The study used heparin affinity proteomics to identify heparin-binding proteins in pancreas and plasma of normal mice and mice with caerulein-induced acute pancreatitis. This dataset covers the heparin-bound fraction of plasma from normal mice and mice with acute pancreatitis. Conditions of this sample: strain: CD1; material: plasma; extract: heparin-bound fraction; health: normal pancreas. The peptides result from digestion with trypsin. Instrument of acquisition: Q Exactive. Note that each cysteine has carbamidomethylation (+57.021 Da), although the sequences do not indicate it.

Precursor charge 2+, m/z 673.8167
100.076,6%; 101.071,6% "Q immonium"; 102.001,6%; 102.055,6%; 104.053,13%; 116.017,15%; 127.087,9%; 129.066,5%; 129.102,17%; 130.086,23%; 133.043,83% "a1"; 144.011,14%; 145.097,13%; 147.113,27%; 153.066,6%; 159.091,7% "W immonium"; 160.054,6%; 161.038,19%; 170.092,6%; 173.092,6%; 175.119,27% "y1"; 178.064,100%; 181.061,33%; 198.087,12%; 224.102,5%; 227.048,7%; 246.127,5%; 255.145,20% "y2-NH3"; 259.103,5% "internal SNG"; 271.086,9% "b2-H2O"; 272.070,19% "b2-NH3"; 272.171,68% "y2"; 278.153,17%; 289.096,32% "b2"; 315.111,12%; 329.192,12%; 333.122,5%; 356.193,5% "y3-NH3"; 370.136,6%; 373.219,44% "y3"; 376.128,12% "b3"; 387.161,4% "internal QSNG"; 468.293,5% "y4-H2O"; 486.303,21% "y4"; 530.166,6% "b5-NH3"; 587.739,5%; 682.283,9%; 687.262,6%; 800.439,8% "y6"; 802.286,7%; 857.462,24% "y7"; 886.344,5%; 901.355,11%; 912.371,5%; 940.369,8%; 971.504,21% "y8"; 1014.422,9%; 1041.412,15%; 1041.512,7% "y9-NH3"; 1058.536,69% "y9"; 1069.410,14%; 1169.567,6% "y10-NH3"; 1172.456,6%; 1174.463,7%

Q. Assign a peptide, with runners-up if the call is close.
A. CQSNGQWLTPR, 99%

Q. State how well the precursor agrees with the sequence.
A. Since the calculated m/z is 673.8171, the error works out to -0.6 ppm.

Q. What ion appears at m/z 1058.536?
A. The identity of the m/z 1058.536 peak is y9: the last 9 residues (SNGQWLTPR), charge 1+.

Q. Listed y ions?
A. y1, y2, y3, y4, y6, y7, y8 and y9.

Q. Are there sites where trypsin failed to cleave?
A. Count: 0.